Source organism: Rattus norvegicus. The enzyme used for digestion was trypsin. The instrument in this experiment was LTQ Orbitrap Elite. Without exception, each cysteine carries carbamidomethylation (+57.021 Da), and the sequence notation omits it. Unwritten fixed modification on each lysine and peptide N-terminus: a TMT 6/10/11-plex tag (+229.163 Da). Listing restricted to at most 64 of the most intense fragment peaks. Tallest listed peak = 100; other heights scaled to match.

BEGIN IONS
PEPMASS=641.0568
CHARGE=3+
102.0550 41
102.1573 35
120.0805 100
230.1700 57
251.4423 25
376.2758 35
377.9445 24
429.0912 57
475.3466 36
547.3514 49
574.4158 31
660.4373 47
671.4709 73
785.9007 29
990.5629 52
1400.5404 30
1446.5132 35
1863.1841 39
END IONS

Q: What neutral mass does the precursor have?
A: The neutral mass is 1920.149 Da, from (m/z − 1.00728) × 3.

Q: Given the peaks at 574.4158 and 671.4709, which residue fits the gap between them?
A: The spacing of 97.0551 matches proline (P), whose residue mass is 97.0528.

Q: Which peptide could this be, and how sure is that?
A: GLFINSEFLPVVK
Conf.: firm, 99%

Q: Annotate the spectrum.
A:
imm. E	102.0550
imm. F	120.0805
intact tag	230.1700
y1	376.2758
y2	475.3466
b3	547.3514
y3	574.4158
b4	660.4373
y4	671.4709
b7	990.5629